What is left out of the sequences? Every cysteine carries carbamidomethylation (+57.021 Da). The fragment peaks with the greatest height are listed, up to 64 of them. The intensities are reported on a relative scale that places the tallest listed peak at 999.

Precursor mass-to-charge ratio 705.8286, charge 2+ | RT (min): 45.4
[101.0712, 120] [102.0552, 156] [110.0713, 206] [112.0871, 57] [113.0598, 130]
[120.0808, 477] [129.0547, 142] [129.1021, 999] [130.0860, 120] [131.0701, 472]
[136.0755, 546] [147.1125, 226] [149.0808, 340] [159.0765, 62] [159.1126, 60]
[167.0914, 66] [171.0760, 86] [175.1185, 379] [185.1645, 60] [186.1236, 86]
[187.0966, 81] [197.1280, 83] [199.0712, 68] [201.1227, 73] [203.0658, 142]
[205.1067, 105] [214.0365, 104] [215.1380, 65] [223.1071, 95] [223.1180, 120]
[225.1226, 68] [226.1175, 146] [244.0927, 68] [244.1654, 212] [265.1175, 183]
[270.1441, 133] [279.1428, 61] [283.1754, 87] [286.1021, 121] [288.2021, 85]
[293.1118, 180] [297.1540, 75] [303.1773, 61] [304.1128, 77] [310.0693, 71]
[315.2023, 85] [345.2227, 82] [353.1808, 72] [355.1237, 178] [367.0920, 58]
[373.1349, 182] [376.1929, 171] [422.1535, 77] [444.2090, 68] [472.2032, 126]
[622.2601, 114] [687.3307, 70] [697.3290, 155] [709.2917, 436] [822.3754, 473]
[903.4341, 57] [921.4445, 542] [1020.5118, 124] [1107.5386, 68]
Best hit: SDTSVVLSMDNSR (0.99)
Mods: none | Molecular formula: C55H95N17O24S | Matched intensity: 29% | Cleavages seen: 9 of 12 | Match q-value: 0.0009 | Measured neutral mass: 1409.643 Da | Peptide ends: one end was not made by the enzyme
Matched peaks:
[101.0712, 120](?) [102.0552, 156](?) [110.0713, 206](?) [112.0871, 57](immonium R-NH3) [113.0598, 130](?)
[120.0808, 477](?) [129.0547, 142](?) [129.1021, 999](?) [130.0860, 120](?) [131.0701, 472](?)
[136.0755, 546](?) [147.1125, 226](?) [149.0808, 340](?) [159.0765, 62](?) [159.1126, 60](?)
[167.0914, 66](?) [171.0760, 86](?) [175.1185, 379](y(1)+) [185.1645, 60](?) [186.1236, 86](?)
[187.0966, 81](?) [197.1280, 83](?) [199.0712, 68](?) [201.1227, 73](?) [203.0658, 142](b(2)+)
[205.1067, 105](?) [214.0365, 104](?) [215.1380, 65](?) [223.1071, 95](?) [223.1180, 120](?)
[225.1226, 68](?) [226.1175, 146](?) [244.0927, 68](?) [244.1654, 212](?) [265.1175, 183](?)
[270.1441, 133](?) [279.1428, 61](?) [283.1754, 87](?) [286.1021, 121](b(3)-H2O+) [288.2021, 85](?)
[293.1118, 180](?) [297.1540, 75](?) [303.1773, 61](?) [304.1128, 77](b(3)+) [310.0693, 71](?)
[315.2023, 85](?) [345.2227, 82](?) [353.1808, 72](?) [355.1237, 178](?) [367.0920, 58](?)
[373.1349, 182](b(4)-H2O+) [376.1929, 171](y(3)+) [422.1535, 77](?) [444.2090, 68](?) [472.2032, 126](b(5)-H2O+)
[622.2601, 114](y(5)+) [687.3307, 70](?) [697.3290, 155](?) [709.2917, 436](y(6)+) [822.3754, 473](y(7)+)
[903.4341, 57](y(8)-H2O+) [921.4445, 542](y(8)+) [1020.5118, 124](y(9)+) [1107.5386, 68](y(10)+)

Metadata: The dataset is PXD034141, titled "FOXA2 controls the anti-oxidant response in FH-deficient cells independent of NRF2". The sample was prepared from Mus musculus. enzyme=trypsin. Tandem mass spectra were obtained on Q Exactive HF by means of HCD fragmentation.